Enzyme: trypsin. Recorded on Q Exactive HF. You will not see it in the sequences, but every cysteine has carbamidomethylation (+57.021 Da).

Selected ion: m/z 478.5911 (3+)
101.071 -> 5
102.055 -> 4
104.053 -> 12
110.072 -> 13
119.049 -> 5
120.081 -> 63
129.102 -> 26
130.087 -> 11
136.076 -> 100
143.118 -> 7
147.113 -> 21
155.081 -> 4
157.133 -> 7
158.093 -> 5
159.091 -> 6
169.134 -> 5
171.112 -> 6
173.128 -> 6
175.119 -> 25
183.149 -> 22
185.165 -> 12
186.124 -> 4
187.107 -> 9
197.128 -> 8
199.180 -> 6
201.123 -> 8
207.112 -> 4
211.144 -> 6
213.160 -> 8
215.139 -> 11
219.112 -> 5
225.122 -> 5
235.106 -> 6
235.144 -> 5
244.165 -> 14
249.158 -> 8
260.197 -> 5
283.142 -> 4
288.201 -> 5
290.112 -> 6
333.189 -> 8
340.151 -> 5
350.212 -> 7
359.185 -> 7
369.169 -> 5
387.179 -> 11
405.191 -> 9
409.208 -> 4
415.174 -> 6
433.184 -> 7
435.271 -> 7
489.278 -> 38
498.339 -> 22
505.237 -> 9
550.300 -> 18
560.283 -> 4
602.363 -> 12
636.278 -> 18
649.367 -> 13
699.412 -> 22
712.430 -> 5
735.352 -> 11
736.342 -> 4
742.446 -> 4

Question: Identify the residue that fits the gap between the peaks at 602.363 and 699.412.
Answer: The match is proline (P): gap 97.049, residue mass 97.053.

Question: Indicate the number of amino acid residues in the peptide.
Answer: Residues: 14.

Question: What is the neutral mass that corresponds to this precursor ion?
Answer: It comes to 1432.751 Da, via (m/z − 1.00728) × 3.

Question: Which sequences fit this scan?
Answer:
#1 KGDGFMVPIGVSAR	0.99

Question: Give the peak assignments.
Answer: [(175.119, "y1 +R"), (333.189, "y3 +SA"), (489.278, "y5 +GV"), (602.363, "y6 +I"), (699.412, "y7 +P"), (350.212, "y7²⁺"), (186.124, "b2 +KG"), (505.237, "b5 +DGF"), (636.278, "b6 +M"), (735.352, "b7 +V"), (158.093, "y1-NH3"), (283.142, "b3-H2O"), (104.053, "immonium M"), (120.081, "immonium F")]

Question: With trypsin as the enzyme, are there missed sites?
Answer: 1: after K1.